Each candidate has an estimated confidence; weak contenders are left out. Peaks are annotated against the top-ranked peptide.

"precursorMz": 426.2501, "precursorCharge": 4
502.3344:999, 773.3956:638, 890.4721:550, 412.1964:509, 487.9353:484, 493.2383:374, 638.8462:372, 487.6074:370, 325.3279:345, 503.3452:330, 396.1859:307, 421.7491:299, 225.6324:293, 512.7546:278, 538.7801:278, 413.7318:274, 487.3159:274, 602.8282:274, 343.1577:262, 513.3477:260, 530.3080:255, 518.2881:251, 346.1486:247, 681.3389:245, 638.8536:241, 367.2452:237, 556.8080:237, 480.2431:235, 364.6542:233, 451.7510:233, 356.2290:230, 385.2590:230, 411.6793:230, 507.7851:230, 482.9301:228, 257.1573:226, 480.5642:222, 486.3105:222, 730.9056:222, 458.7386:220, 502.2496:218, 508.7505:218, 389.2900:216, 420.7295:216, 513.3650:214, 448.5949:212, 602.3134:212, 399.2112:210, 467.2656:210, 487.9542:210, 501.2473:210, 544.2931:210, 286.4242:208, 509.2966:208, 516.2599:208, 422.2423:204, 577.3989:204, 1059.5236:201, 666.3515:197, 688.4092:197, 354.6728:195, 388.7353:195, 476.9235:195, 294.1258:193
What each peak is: {"int. NKL": 356.2290, "int. KGKA": 385.2590, "p-H2O 4+": 421.7491, "y12 3+": 487.6074, "int. AKWD": 501.2473, "y4": 502.3344, "b9 2+": 507.7851, "int. SWNK": 516.2599, "y13 3+": 530.3080, "y8 2+": 538.7801, "y9 2+": 602.8282, "y5": 688.4092, "y12 2+": 730.9056, "y7": 890.4721, "y8-NH3": 1059.5236}
Candidate sequences:
* LKGKAKWDSWNKLK - 99%
Error: -0.8 ppm; Share of listed intensity explained: 27%; Bonds covered: 7 of 13; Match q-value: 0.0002; Protein: Acyl-CoA-binding protein (Dbi, P31786); Protein positions: 50-63; Observed mass: 1700.971 Da; Order not fixed by the main ion series: G3-A5, D8-S9, N11-K14

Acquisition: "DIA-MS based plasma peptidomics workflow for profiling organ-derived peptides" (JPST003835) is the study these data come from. Sample source (organism): Mus musculus. Sample details: material: kidney; extract: endogenous peptide extract. Measurement was carried out with no protease digestion. Mass spectrometer used: timsTOF HT.